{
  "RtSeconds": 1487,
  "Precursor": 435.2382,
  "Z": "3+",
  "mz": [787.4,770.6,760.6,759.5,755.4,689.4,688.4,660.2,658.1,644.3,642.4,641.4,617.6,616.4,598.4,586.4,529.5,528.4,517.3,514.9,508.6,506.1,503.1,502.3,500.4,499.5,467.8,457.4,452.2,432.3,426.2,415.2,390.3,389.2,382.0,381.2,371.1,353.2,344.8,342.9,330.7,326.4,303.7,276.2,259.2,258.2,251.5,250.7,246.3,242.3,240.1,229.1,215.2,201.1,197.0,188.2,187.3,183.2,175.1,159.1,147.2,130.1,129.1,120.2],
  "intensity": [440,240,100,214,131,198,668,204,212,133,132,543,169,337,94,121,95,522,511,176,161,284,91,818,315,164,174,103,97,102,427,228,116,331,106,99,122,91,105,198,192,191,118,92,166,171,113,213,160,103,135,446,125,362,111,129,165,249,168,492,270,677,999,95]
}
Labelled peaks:
mz,ion
147.2,y1
276.2,y2
389.2,y3
517.3,y4
616.4,y5
415.2,b3
502.3,b4
688.4,b5
344.8,b5^2
787.4,b6
514.9,b8^2
129.1,a1 or y1-H2O
258.2,a2 or y2-H2O
159.1,imm. W
390.3,y3 isotope
503.1,b4 isotope
689.4,b5 isotope
Call: REESWVKLEK (prob. 99%)
Molecular formula: C58H94N16O18; Bond coverage: 7 of 9; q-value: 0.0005; From protein: 30S ribosomal protein S1 (rpsA, A0A1S1P200); Location: 101-110; Precursor neutral mass: 1302.693 Da; Order not fixed by the main ion series: R1-E3

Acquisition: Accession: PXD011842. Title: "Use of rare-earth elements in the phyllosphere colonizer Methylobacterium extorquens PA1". Species of origin: Methylorubrum extorquens PA1. Recorded for this sample: strain: PA1; material: bacterial cells; setting: in planta (Arabidopsis thaliana phyllosphere). Digest: trypsin. Precursors were fragmented using HCD; instrument: Orbitrap Fusion. Fragment m/z values are accurate only to about 0.5.